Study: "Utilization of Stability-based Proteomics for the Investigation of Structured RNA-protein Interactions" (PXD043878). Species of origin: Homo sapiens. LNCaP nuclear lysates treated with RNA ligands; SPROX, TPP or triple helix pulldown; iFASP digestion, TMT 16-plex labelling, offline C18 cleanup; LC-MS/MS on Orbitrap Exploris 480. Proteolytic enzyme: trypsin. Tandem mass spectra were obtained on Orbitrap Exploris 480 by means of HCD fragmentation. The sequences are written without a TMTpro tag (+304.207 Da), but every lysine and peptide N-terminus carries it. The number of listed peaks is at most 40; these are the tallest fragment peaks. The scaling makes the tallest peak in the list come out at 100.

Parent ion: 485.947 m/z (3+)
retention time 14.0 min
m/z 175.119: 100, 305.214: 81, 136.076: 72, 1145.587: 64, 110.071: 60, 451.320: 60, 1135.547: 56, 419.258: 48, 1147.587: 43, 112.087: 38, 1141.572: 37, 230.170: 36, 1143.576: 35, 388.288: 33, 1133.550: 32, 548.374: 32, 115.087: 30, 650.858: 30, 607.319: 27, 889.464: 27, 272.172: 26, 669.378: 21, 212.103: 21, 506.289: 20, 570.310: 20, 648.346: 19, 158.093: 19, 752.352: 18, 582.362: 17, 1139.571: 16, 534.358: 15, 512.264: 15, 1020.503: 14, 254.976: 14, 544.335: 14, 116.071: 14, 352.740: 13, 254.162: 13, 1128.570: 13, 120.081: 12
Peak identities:
451.320,y(1)
548.374,y(2)
352.740,y(3)^2
419.258,b(1)
506.289,b(2)
752.352,b(4)
112.087,R-17 immonium
305.214,whole tag
Candidate peptides:
#1 NSMDRPK [90%]
Elemental formula: C49[13C]14H108N14[15N]4O18S
Explained intensity: 24%
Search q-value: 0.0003
From protein: Ensconsin (MAP7, Q14244)
Protein positions: 267-273
Protein's organism: Homo sapiens